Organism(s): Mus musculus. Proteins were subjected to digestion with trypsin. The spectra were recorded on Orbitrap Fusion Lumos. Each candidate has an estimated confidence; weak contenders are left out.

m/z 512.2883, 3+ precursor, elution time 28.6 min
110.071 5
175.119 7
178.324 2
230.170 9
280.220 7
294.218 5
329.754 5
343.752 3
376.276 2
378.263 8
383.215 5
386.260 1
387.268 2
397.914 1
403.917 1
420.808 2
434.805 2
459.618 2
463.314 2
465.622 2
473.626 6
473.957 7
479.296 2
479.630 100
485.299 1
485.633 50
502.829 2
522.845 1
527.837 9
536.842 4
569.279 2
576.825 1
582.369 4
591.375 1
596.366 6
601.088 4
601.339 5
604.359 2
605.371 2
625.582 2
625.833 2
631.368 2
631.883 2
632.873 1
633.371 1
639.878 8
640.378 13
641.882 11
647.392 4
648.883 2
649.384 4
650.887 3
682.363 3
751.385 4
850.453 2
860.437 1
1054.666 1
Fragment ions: 175.119 is y1+; 383.215 is y3+; 569.279 is y5+; 682.363 is y6+; 294.218 is b1++; 343.752 is b2++; 576.825 is b6++; 751.385 is y7-H3PO4+; 850.453 is y8-H3PO4+; 378.263 is b3-H3PO4++; 434.805 is b4-H3PO4++; 463.314 is b5-H3PO4++; 1054.666 is b6-H3PO4+; 527.837 is b6-H3PO4++; 596.366 is b7-H3PO4++; 631.883 is b8-H3PO4++; 479.630 is parent-H3PO4+++; 110.071 is immonium H; 230.170 is intact tag
Putative IDs:
  (+229.16)-K(+229.16)VS(+79.97)LGEHAR, 0.99
Mods: a TMT 6/10/11-plex tag on the N-terminus, a TMT 6/10/11-plex tag on K1 and phosphorylation on S3
Chemical formula: C58[13C]8H114N17[15N]2O20P
Monoisotopic mass: 1533.8434 Da
Cleavages seen: 6 of 8
Organism: Mus musculus
Order taken from the database: G5-E6, H7-A8